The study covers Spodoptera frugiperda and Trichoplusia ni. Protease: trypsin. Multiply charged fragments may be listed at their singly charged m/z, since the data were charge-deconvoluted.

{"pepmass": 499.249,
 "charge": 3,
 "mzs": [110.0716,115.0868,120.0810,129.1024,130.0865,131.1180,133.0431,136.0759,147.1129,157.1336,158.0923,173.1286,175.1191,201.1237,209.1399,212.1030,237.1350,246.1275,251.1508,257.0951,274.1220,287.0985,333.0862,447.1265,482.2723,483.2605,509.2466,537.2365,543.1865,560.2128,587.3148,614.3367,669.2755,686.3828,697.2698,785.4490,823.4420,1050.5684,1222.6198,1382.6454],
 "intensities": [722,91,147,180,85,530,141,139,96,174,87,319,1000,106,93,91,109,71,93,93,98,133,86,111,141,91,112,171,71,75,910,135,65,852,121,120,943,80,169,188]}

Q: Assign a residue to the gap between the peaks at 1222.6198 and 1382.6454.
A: gap=160.0256; residue=cysteine (C) with carbamidomethylation; residue mass=160.0306

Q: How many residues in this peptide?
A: The peptide is 13 residues long.

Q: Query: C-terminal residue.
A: Arginine [R].

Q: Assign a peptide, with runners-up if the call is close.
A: LC[Carbamidomethyl]GDNLHVSPLDR - 99%

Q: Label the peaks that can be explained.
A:
mz,ion
175.1191,y1
587.3148,y5
686.3828,y6
823.4420,y7
1050.5684,y9
1222.6198,y11
1382.6454,y12
274.1220,b2
560.2128,b5
158.0923,y1-NH3
482.2723,y4-H2O
483.2605,y4-NH3
543.1865,b5-NH3
246.1275,a2
209.1399,int HV-CO
237.1350,int HV
251.1508,int LH
287.0985,int GDN
333.0862,int C[Carbamidomethyl]GD
447.1265,int C[Carbamidomethyl]GDN
110.0716,H immonium
133.0431,C(cam) immonium

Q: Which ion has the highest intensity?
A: The ion observed at m/z 175.1191 is y1. It represents the last residue (R), charge 1+.